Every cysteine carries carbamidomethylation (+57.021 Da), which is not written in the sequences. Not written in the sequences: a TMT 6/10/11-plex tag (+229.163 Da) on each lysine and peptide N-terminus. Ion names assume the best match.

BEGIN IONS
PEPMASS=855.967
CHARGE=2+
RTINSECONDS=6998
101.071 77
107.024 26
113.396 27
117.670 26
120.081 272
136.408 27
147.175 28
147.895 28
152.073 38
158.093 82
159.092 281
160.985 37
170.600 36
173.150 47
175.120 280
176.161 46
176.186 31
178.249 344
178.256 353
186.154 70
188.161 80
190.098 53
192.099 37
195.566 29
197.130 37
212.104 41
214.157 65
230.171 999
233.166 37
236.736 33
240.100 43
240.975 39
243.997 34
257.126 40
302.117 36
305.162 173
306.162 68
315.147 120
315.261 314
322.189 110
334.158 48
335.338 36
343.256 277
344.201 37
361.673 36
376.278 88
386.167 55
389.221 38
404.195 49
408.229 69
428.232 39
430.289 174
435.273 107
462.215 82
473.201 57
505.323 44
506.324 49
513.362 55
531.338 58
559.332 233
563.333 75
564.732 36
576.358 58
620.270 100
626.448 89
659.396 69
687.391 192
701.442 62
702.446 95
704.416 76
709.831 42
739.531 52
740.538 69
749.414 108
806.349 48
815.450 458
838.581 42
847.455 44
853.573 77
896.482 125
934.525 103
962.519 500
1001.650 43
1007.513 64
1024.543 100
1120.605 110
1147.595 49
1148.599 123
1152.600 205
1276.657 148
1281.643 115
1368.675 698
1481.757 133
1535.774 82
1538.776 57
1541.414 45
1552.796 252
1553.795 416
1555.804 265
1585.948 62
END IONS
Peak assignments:
230.171 → intact tag
1368.675 → y10
962.519 → b6
815.450 → b5
315.261 → a1
159.092 → Imm-W
175.120 → y1
343.256 → b1
120.081 → Imm-F
559.332 → b3
1152.600 → y8
687.391 → b4
430.289 → b2
305.162 → y2-NH3
1276.657 → b8
896.482 → y6
1148.599 → b7
315.147 → internal WQ
1281.643 → y9
322.189 → y2
1120.605 → a7
749.414 → y5
435.273 → y3
934.525 → a6
1024.543 → y7
462.215 → internal QFW
158.093 → y1-NH3
101.071 → Imm-Q
563.333 → y4
659.396 → a4
306.162 → internal FW-CO
1007.513 → y7-NH3
531.338 → a3
473.201 → internal SEQQ
386.167 → internal EQQ
404.195 → internal QQF
334.158 → internal FW
847.455 → p-NH3++
257.126 → internal QQ
428.232 → internal WQI
389.221 → internal QIF
Putative IDs:
1) ISEQQFWQIFR (99%)
Formula: C78[13C]4H120N19[15N]O20 | Calculated mass: 1709.9092 Da | Cleavages seen: 10 of 10

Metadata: This sample is of Desulfitobacterium hafniense DCB-2 origin. Conditions of this sample: strain: DCB-2; material: cells; extract: OFF-Gel peptide fraction; fraction: 07. The enzyme used for digestion was trypsin. Spectra were recorded on Orbitrap Fusion Lumos using HCD fragmentation.